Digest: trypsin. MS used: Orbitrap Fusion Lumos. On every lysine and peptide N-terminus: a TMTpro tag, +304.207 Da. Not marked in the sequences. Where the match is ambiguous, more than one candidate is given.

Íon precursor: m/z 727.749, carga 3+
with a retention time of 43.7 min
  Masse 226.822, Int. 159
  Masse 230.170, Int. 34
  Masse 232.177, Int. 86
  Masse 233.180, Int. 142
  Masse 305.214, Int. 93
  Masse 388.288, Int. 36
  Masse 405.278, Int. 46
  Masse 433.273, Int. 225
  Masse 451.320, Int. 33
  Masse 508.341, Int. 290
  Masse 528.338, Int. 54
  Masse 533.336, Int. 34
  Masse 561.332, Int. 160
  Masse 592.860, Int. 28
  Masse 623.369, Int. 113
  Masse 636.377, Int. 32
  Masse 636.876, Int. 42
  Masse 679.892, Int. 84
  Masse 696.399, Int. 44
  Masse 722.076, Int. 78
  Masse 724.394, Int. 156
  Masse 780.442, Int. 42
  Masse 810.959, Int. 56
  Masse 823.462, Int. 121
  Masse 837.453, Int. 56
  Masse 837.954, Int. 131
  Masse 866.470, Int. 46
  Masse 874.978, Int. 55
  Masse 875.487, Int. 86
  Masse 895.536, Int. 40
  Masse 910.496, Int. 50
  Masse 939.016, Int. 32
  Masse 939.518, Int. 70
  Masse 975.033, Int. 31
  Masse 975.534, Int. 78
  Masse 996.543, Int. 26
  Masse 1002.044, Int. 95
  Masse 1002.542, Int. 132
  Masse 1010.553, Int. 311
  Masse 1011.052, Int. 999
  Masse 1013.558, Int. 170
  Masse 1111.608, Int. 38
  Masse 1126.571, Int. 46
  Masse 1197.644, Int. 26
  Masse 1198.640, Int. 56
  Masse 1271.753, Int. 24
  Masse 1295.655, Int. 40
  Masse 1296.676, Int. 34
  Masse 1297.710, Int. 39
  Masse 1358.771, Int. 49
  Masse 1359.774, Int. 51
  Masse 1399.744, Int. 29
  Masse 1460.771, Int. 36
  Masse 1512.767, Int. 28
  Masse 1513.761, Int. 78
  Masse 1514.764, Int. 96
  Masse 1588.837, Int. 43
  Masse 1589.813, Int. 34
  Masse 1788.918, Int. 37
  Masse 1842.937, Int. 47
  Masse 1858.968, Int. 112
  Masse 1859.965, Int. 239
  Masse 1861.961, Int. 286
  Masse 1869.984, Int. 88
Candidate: QQYVSSEKDGK
Match confidence: almost certain, 99%
Modifications: only the fixed ones | Molecular formula: C77[13C]21H160N18[15N]6O30 | Calculated monoisotopic mass: 2180.2259 Da | Intensity explained: 33% | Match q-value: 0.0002 | Residues whose order the peaks leave open: none
What each peak is: 305.214 -> tag ion | 405.278 -> a1+ | 433.273 -> b1+ | 451.320 -> y1+ | 508.341 -> y2+ | 528.338 -> y4++ | 533.336 -> a2+ | 561.332 -> b2+ | 592.860 -> y5++ | 623.369 -> y3+ | 636.377 -> y6++ | 636.876 -> y6++ M+1 | 679.892 -> y7++ | 696.399 -> a3+ | 722.076 -> precursor-NH3+++ | 724.394 -> b3+ | 810.959 -> y9++ | 823.462 -> b4+ | 837.453 -> b9++ | 866.470 -> y10-NH3++ | 910.496 -> b5+ | 1126.571 -> b7+ | 1271.753 -> y6+ | 1358.771 -> y7+ | 1359.774 -> y7+ M+1